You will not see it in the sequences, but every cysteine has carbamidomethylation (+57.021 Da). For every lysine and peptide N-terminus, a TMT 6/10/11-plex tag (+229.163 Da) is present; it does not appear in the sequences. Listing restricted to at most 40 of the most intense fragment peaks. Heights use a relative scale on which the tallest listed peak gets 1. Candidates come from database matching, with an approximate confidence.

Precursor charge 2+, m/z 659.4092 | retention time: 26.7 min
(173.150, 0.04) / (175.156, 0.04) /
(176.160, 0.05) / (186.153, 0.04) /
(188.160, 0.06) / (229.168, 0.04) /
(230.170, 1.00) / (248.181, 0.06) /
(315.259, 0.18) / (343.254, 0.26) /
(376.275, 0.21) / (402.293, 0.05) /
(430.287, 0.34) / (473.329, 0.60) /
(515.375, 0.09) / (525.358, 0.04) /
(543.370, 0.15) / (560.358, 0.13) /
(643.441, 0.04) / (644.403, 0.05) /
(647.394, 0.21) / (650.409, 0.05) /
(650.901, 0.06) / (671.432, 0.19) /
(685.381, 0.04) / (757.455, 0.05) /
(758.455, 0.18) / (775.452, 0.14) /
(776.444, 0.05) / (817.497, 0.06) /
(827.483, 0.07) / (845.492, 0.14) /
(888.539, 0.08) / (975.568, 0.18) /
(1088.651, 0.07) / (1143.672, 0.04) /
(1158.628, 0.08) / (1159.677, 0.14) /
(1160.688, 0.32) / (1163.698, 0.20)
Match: LSIQSSPK 99%
Modified residues: only the fixed ones
Formula: C53[13C]8H106N12[15N]2O17
Precursor mass error: -2.3 ppm
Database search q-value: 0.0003
Neutral mass: 1316.804 Da
Fragment matches: 376.275 is y(1) +K, 473.329 is y(2) +P, 560.358 is y(3) +S, 647.394 is y(4) +S, 775.452 is y(5) +Q, 888.539 is y(6) +I, 975.568 is y(7) +S, 343.254 is b(1) +L, 430.287 is b(2) +S, 543.370 is b(3) +I, 671.432 is b(4) +Q, 758.455 is b(5) +S, 845.492 is b(6) +S, 525.358 is b(3)-18, 827.483 is b(6)-18, 315.259 is a(1), 402.293 is a(2), 515.375 is a(3), 817.497 is a(6), 650.409 is prec-18(2+), 650.901 is prec-17(2+), 230.170 is whole tag

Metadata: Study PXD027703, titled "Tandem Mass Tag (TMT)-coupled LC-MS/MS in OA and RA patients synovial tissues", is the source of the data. The sample analysed here came from Homo sapiens. Quantitative proteomics comparing synovial tissue from rheumatoid arthritis and osteoarthritis patients undergoing joint replacement. Patient samples were pooled into three groups per disease, TMT-labelled, combined into one multiplex and fractionated by high pH reversed phase; each run is one fraction of the mixed sample. Sample details: run type: fraction series; material: synovial tissue; mixed groups: rheumatoid arthritis pools and osteoarthritis pools; extract: high pH reversed-phase peptide fraction. Proteolysis: trypsin. Acquired on Q Exactive with HCD.